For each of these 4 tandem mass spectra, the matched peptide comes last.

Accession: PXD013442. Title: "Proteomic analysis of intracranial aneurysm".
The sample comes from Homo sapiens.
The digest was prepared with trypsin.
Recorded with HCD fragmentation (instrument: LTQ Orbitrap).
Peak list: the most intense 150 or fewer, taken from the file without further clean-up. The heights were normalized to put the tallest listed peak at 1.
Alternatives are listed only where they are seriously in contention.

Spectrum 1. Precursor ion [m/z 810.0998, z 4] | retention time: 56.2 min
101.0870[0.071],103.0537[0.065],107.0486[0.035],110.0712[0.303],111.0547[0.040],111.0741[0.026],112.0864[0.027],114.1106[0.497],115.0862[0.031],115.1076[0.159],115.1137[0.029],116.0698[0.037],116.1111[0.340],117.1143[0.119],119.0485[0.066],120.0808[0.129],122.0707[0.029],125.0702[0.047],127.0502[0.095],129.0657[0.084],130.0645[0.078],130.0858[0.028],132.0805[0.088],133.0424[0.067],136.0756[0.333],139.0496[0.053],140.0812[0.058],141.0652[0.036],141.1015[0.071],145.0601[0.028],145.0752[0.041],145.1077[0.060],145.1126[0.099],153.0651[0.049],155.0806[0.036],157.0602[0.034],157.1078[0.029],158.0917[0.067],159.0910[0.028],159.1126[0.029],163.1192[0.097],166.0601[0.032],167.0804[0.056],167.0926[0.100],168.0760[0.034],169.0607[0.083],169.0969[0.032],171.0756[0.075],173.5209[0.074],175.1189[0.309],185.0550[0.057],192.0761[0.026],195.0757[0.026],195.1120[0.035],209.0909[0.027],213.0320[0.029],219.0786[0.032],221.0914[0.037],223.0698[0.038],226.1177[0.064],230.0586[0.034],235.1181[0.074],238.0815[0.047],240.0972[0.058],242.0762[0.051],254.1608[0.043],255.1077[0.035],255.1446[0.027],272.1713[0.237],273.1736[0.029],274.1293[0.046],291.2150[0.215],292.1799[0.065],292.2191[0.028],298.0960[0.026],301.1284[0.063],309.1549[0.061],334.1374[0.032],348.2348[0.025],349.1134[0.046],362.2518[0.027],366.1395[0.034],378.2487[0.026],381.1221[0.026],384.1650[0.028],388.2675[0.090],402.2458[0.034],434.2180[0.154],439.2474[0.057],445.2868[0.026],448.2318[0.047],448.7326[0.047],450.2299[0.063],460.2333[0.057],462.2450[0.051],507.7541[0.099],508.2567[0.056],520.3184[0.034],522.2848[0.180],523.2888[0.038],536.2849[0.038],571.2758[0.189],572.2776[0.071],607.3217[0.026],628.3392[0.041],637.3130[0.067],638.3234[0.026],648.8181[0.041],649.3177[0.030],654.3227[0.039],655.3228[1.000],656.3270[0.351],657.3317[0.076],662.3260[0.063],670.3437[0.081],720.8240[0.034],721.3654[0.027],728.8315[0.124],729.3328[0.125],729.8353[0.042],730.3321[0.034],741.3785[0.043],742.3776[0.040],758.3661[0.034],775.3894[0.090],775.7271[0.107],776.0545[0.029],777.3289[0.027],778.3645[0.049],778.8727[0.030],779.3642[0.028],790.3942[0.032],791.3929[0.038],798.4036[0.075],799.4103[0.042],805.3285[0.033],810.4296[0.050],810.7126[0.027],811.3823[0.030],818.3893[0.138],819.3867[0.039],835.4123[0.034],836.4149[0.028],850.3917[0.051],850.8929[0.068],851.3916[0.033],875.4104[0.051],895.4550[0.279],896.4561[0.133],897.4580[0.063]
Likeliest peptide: [+144.1021]-FFTDYGC[+57.0215]DMEQGSVC[+57.0215]TYHPGAVHC[+57.0215]VR
Chance of being right: 0.99
Other contenders: none
Mass error: +0.2 ppm
Intensity explained: 62%
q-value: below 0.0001
Protein's organism: Homo sapiens
Fragment ions: b4 = 655.3228 | reporter ion = 114.1106 | b4+i = 656.3270 | reporter ion = 116.1111 | Imm-Y = 136.0756 | y1 = 175.1189 | Imm-H = 110.0712 | y8 = 895.4550 | y4 = 571.2758 | b3-18 = 522.2848 | reporter ion = 115.1076 | y3 = 434.2180 | b5 = 818.3893 | y8+i = 896.4561 | Imm-F = 120.0808 | y12(2+)+i = 729.3328 | y12(2+) = 728.8315 | reporter ion = 117.1143 | int GS-18 = 127.0502 | int GA = 129.0657 | y5 = 670.3437 | b4+2i = 657.3317 | y7 = 798.4036 | int HP = 235.1181 | y4+i = 572.2776 | y15(2+)+i = 850.8929 | Imm-C(cam) = 133.0424 | y1-17 = 158.0917 | b4-18 = 637.3130 | b1 = 292.1799 | int PGA = 226.1177 | int YH = 301.1284 | y8+2i = 897.4580 | cleaved tag = 145.1077 | b2 = 439.2474 | int PGAVH = 462.2450 | y15(2+) = 850.3917 | b6 = 875.4104 | y13(2+) = 778.3645 | y8(2+)+i = 448.7326 | y8(2+) = 448.2318 | y6 = 741.3785 | y7+i = 799.4103 | y12(2+)+2i = 729.8353 | y11(2+) = 648.8181 | y6+i = 742.3776 | b5+i = 819.3867 | b3-18+i = 523.2888 | int YG = 221.0914 | int PG = 155.0806 | y12(2+)+3i = 730.3321 | y15(2+)+2i = 851.3916 | a5 = 790.3942 | y11(2+)+i = 649.3177 | y13(2+)+i = 778.8727 | y1-18 = 157.1078 | reporter ion = 115.1137 | int GS = 145.0601 | Imm-R-17 = 112.0864 | int HC[+57.0215] = 298.0960 | Imm-H+i = 111.0741 | int YGC[+57.0215] = 381.1221

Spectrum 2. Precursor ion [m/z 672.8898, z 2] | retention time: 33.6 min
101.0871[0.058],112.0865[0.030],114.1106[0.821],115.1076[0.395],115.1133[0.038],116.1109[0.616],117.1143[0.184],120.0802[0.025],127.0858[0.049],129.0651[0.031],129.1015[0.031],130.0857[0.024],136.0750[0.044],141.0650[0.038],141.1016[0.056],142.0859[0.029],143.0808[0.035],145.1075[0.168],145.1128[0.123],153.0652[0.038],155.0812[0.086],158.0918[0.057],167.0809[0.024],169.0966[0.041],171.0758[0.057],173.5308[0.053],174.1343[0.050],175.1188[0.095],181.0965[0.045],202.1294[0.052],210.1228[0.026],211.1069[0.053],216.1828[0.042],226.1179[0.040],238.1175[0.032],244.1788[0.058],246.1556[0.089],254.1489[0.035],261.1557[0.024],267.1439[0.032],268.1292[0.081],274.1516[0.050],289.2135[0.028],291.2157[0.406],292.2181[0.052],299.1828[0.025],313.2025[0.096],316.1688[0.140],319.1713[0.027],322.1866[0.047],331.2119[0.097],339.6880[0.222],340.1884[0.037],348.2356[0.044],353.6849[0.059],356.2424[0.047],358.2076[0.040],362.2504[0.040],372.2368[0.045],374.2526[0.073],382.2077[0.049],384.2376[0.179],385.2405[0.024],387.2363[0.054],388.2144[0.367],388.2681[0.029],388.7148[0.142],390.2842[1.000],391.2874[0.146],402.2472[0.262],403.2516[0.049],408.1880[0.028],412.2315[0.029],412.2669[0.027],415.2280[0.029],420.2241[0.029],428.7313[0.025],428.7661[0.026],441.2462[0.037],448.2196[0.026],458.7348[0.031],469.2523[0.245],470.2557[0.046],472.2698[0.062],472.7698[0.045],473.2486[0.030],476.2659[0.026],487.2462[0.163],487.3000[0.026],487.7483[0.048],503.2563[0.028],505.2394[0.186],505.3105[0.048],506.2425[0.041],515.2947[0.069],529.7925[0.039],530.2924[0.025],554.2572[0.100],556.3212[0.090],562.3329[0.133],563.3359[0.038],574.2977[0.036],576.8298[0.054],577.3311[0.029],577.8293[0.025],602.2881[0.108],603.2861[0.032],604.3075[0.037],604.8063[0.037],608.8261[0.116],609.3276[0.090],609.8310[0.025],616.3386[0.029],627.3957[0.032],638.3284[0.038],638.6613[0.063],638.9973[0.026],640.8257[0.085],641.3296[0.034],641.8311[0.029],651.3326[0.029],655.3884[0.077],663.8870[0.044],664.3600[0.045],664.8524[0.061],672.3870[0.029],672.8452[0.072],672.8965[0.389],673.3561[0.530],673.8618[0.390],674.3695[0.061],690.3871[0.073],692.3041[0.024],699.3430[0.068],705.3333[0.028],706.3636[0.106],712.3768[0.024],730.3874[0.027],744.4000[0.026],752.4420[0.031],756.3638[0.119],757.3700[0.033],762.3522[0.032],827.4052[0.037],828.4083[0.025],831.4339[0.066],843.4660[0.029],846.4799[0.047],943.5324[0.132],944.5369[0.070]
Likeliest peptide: [+144.1021]-VSAPGVQGDVK[+144.1021]
Chance of being right: 0.99
Other contenders: none
Mass error: -0.2 ppm
Intensity explained: 43%
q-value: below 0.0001
Protein's organism: Homo sapiens
Fragment ions: y2 = 390.2842 | reporter ion = 114.1106 | reporter ion = 116.1109 | y1 = 291.2157 | reporter ion = 115.1076 | b3 = 402.2472 | reporter ion = 117.1143 | b3-18 = 384.2376 | y2+i = 391.2874 | y4 = 562.3329 | y8 = 943.5324 | int PGVQGD = 554.2572 | b2 = 331.2119 | b2-18 = 313.2025 | b5 = 556.3212 | b6 = 655.3884 | a3 = 374.2526 | y5 = 690.3871 | y8+i = 944.5369 | y8(2+) = 472.2698 | b1 = 244.1788 | y1+i = 292.2181 | b3+i = 403.2516 | int PGVQ = 382.2077 | y3 = 505.3105 | y7 = 846.4799 | y8(2+)+i = 472.7698 | precursor-18(2+) = 663.8870 | a1 = 216.1828 | int APG = 226.1179 | y4+i = 563.3359 | reporter ion = 115.1133 | int PGV = 254.1489 | a6 = 627.3957 | y7-17(2+) = 415.2280 | y3-18 = 487.3000 | b3-18+i = 385.2405

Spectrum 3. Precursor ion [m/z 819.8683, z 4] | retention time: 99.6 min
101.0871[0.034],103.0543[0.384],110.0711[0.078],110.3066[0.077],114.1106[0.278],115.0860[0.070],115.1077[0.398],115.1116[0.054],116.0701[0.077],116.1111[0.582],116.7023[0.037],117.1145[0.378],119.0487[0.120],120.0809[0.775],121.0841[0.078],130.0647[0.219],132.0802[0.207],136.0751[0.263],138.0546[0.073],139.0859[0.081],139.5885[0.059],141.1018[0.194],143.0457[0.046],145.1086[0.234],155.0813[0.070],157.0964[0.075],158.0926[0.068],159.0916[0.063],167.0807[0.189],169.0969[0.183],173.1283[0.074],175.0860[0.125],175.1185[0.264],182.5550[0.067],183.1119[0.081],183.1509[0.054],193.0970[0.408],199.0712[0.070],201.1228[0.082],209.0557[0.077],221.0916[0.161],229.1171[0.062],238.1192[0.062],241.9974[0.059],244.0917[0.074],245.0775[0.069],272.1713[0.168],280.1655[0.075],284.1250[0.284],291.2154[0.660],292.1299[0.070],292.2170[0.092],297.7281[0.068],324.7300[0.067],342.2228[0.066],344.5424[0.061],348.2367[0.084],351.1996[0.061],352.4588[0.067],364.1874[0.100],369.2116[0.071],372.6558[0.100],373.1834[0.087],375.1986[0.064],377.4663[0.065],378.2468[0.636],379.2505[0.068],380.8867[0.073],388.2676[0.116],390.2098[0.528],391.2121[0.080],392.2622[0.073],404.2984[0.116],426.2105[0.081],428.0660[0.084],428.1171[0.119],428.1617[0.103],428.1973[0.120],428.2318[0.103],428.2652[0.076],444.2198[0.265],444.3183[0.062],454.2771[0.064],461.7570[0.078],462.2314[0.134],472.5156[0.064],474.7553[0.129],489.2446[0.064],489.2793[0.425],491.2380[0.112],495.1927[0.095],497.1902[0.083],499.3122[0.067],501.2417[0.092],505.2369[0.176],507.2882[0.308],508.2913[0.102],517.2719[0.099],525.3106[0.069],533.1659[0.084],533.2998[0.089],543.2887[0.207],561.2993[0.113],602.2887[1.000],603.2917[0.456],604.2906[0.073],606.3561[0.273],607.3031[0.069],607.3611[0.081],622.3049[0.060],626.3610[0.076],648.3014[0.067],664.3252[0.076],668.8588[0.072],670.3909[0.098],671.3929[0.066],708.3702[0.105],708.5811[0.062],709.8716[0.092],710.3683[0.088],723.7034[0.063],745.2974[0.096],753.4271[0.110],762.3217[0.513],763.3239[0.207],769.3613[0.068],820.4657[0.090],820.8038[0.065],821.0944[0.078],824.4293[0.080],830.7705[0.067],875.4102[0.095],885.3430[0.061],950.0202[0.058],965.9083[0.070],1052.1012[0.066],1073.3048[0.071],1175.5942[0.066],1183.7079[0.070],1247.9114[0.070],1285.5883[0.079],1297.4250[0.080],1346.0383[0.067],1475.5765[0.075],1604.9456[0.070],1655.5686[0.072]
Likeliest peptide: [+144.1021]-ESTVFEDLSDEAERDEYELLC[+57.0215]PDNTR
Chance of being right: 0.90
Other contenders: none
Mass error: -2.8 ppm
Intensity explained: 38%
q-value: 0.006
Protein's organism: Homo sapiens
Fragment ions: y5 = 602.2887 | Imm-F = 120.0809 | reporter ion = 116.1111 | y3 = 390.2098 | y6 = 762.3217 | y5+i = 603.2917 | reporter ion = 115.1077 | reporter ion = 117.1145 | reporter ion = 114.1106 | b3-18 = 444.2198 | y1 = 175.1185 | Imm-Y = 136.0751 | cleaved tag = 145.1086 | b4-18 = 543.2887 | y6+i = 763.3239 | y4 = 505.2369 | b3 = 462.2314 | b4 = 561.2993 | b5 = 708.3702 | y6-18(2+) = 372.6558 | y6-17 = 745.2974 | y7 = 875.4102 | y3-17 = 373.1834 | y3+i = 391.2121 | Imm-F+i = 121.0841 | y5+2i = 604.2906 | y1-17 = 158.0926 | reporter ion = 115.1116

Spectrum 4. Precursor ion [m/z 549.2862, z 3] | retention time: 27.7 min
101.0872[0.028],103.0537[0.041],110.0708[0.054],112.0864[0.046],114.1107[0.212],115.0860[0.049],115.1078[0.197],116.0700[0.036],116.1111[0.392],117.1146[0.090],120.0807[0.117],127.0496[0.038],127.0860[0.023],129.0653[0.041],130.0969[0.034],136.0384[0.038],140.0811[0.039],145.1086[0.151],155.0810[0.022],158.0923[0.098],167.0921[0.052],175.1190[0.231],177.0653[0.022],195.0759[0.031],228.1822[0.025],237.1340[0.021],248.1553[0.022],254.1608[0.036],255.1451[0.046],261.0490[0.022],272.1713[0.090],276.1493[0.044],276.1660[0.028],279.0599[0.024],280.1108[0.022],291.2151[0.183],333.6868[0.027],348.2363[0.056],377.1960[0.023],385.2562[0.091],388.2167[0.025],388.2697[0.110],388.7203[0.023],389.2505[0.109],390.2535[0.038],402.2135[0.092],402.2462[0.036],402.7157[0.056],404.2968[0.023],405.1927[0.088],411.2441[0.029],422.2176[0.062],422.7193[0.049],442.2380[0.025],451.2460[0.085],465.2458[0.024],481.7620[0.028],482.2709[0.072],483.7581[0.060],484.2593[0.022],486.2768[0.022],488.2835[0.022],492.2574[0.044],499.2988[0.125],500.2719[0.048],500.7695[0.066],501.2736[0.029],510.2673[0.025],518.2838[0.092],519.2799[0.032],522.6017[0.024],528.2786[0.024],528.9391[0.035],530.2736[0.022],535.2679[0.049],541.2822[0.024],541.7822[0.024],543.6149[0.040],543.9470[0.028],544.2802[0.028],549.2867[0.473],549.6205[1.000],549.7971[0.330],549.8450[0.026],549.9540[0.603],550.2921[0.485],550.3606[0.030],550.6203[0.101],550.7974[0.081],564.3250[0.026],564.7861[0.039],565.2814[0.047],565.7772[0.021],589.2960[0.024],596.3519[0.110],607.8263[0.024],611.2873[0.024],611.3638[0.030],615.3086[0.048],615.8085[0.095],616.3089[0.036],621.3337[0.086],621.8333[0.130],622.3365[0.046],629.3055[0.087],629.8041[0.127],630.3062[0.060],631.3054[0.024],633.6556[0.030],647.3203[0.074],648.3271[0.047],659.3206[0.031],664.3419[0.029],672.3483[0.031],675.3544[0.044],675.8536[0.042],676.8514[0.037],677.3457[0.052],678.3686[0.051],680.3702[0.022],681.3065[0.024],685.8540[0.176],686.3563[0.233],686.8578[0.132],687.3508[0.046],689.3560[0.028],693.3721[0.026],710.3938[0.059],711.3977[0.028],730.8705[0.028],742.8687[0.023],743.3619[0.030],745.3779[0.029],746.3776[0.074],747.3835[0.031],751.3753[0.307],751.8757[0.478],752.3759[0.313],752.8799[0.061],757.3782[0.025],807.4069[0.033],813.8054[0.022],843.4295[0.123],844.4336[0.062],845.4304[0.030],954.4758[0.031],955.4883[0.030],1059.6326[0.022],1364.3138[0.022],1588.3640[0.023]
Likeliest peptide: [+144.1021]-MELERPGGNEITR
Chance of being right: 0.99
Other contenders: none
Mass error: -0.5 ppm
Intensity explained: 37%
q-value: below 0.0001
Protein's organism: Homo sapiens
Fragment ions: precursor(3+) = 549.2867 | reporter ion = 116.1111 | b11(2+)+i = 686.3563 | y1 = 175.1190 | reporter ion = 114.1107 | reporter ion = 115.1078 | b11(2+) = 685.8540 | cleaved tag = 145.1086 | b11(2+)+2i = 686.8578 | y11(2+)+i = 621.8333 | b10(2+)+i = 629.8041 | y8 = 843.4295 | y3 = 389.2505 | y1-17 = 158.0923 | b5(2+) = 402.2135 | b3 = 518.2838 | reporter ion = 117.1146 | b2 = 405.1927 | b10(2+) = 629.3055 | y11(2+) = 621.3337 | b4 = 647.3203 | y7 = 746.3776 | y8+i = 844.4336 | y8(2+) = 422.2176 | b10(2+)+2i = 630.3062 | b5(2+)+i = 402.7157 | y8(2+)+i = 422.7193 | y5-17 = 615.3086 | y9(2+) = 500.2719 | b4+i = 648.3271 | y11(2+)+2i = 622.3365 | Imm-R-17 = 112.0864 | b1 = 276.1493 | precursor-17(3+) = 543.6149 | b9(2+) = 564.7861 | y3+i = 390.2535 | y5-17+i = 616.3089 | y7+i = 747.3835 | y8+2i = 845.4304 | precursor-17(3+)+i = 543.9470 | y2 = 276.1660 | precursor-17(3+)+2i = 544.2802 | y6 = 689.3560 | int ELER = 528.2786 | a2 = 377.1960 | a1 = 248.1553